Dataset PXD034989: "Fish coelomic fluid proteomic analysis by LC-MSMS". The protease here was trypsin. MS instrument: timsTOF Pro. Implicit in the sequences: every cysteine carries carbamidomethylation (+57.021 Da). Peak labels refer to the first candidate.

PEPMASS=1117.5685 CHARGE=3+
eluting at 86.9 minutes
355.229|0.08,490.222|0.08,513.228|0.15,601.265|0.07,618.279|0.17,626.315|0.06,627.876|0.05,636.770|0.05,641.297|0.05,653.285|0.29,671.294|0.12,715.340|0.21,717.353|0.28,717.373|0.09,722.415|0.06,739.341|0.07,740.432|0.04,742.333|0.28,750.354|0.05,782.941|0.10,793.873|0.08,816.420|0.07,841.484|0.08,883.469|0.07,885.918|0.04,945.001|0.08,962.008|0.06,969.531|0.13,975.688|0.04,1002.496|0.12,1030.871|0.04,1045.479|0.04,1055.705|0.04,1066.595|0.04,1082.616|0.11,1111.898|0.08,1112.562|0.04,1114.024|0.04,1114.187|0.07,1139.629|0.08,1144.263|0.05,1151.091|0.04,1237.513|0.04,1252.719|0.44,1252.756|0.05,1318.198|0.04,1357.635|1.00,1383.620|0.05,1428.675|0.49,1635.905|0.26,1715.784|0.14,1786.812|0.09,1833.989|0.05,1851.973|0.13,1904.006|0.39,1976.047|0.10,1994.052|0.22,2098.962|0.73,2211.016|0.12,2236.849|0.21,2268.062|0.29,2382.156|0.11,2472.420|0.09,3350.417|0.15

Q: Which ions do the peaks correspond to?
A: 355.229 b3, 490.222 y4, 513.228 internal PSGAAE, 601.265 y5-NH3, 618.279 y5, 717.353 y6, 722.415 b7-H2O, 740.432 b7, 750.354 y13 2+, 793.873 y14 2+, 816.420 y7, 841.484 b8, 969.531 b9, 1002.496 y8, 1082.616 b10, 1111.898 p-NH3 3+, 1139.629 b11, 1252.719 b12, 1357.635 y11, 1428.675 y12, 1635.905 b17, 1715.784 y15, 1786.812 y16, 1833.989 b19-H2O, 1851.973 b19, 1976.047 b21-H2O, 1994.052 b21, 2098.962 y20, 2382.156 y23

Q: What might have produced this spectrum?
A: QLLLGSQTQLGLPSGAAESAAPEEWVVQDEAR
Estimated confidence: 95%
Alternative assignments: n/a

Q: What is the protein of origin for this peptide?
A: Apolipoprotein F (APOF, B5X1J5, Salmo salar), residues 52 to 83 (not unique: other genes encoding it, 1).

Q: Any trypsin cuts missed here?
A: None.

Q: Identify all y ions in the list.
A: y4, y5, y6, y7, y8, y11, y12, y13, y14, y15, y16, y20 and y23.